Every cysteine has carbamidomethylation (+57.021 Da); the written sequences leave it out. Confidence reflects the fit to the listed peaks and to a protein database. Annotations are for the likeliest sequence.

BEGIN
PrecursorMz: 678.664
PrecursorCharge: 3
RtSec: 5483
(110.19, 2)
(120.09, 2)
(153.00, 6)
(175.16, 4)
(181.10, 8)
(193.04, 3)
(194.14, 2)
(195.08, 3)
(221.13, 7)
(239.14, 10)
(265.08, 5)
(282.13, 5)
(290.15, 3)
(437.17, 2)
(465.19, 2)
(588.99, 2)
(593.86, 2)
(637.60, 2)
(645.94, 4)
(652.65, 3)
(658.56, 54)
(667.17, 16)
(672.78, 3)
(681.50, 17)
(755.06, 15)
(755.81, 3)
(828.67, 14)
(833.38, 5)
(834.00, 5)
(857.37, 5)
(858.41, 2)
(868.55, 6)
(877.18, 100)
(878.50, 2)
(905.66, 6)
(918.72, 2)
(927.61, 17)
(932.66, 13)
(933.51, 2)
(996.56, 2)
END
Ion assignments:
ion	m/z
y1	175.16
y6	857.37
y8(2+)	588.99
y9(2+)	645.94
y10(2+)	681.50
y11(2+)	755.06
y12(2+)	828.67
y13(2+)	877.18
y14(2+)	927.61
b1	181.10
b2	282.13
a1	153.00
immonium F	120.09
ID: (+43.01)-HTPFFANYRPQFYFR, strong, 85%
Modified residues: carbamylation on the N-terminus | Monoisotopic mass: 2032.9697 Da | Share of listed intensity explained: 55% | Residues the ladder does not order: Y8-R9, P10-F14

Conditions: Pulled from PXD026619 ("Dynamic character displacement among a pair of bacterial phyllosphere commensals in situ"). The study's record names Rhizobium sp. Leaf68 and Sphingomonas sp. Leaf257. enzyme=trypsin. The spectra come from Orbitrap Fusion, and fragmentation was by HCD. Low-resolution MS/MS; allow 0.5 m/z on fragment masses.